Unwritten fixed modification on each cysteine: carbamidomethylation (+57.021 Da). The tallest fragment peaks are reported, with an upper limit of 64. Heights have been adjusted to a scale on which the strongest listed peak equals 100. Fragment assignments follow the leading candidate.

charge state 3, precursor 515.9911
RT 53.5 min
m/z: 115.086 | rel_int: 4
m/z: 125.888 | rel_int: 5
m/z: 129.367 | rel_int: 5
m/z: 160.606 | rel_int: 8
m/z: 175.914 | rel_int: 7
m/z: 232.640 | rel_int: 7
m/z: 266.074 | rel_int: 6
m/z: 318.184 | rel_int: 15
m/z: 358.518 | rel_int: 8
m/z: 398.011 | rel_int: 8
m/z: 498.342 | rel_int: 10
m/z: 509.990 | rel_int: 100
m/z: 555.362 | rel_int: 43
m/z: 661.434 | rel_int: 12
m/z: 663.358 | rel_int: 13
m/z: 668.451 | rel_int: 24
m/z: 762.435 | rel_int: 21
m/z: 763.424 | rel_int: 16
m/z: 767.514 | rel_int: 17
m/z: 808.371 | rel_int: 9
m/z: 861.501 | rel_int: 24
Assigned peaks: 498.34 (y4); 555.36 (y5); 668.45 (y6); 767.51 (y7); 663.36 (b6-NH3); 762.44 (b7-NH3); 861.50 (b8-NH3); 509.99 (precursor-H2O+++)
Candidates, best first: {"QPQARVVVLGLLPR": 0.90}
PTMs: none
Error: -0.0 ppm
Species: Homo sapiens

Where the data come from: Species sampled: Homo sapiens. Sample details: strain: HAP1; material: cells; genotype: ADO knockout, transfected with JUNB-FLAG plasmid; health: chronic myelogenous leukemia derived cell line; treatment: non-targeting control siRNA; dose: 25 nM siRNA; medium: IMDM; extract: JUNB-FLAG immunoprecipitation (Flag-Trap), Arg-C digest. The spectra come from Orbitrap Eclipse, and fragmentation was by HCD.